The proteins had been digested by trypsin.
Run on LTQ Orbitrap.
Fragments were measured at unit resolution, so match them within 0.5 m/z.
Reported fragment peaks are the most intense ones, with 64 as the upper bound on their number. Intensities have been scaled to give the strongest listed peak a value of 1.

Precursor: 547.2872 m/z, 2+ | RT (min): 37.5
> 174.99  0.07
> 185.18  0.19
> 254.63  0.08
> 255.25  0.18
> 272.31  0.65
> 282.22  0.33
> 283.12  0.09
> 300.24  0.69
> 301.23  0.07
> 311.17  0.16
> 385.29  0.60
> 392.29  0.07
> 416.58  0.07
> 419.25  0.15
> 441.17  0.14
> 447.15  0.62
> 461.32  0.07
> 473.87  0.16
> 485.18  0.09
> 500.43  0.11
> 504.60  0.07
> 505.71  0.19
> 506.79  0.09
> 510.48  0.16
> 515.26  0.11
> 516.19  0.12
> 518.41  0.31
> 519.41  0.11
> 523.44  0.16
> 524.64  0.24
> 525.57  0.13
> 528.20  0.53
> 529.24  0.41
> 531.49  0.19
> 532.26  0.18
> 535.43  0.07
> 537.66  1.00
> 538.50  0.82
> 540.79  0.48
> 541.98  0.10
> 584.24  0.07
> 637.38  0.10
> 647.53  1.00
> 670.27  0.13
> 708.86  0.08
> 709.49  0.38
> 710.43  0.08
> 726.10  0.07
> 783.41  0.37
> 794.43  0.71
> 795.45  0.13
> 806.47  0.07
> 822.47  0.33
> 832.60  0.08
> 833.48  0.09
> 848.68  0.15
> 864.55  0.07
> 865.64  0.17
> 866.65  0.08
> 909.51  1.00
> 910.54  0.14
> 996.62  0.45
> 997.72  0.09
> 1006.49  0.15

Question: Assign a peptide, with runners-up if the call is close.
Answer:
1. PSDFVYLPR (almost certain)

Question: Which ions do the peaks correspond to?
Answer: y2 = 272.31, y3 = 385.29, y5 = 647.53, y6 = 794.43, y7 = 909.51, y8 = 996.62, b2 = 185.18, b3 = 300.24, b4 = 447.15, b6 = 709.49, b7 = 822.47, y2-NH3 = 255.25, b3-H2O = 282.22, a4 = 419.25, b6 iso1 = 710.43, y6 iso1 = 795.45, y7 iso1 = 910.54, y8 iso1 = 997.72

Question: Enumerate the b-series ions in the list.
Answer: b2, b3, b4, b6 and b7.

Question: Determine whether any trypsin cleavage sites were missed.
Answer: Zero.